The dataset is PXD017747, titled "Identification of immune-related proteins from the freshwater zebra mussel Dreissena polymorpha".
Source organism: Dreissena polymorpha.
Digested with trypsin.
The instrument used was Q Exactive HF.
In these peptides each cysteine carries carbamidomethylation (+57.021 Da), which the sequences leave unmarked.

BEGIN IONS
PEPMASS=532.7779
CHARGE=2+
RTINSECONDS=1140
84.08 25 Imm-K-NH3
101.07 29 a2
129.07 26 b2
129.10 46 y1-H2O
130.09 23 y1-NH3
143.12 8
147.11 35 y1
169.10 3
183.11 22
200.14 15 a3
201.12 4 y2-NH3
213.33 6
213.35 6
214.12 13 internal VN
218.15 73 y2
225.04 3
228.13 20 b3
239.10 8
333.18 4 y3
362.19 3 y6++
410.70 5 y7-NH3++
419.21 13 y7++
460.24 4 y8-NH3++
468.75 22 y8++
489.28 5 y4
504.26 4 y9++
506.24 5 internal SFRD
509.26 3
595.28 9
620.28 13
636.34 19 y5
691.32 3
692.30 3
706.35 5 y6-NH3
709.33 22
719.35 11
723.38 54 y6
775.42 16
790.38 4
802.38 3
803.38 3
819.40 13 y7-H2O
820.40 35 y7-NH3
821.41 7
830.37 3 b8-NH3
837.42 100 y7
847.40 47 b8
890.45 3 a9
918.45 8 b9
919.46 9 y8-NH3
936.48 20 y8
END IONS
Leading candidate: GAVNSFRDAK
Reliability: 99%
Mods: none | Mass error: +0.2 ppm | Intensity explained: 82% | Backbone bonds with an ion: 9 of 9 | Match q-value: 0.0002 | Precursor neutral mass: 1063.541 Da | Order not shown by the fragments: none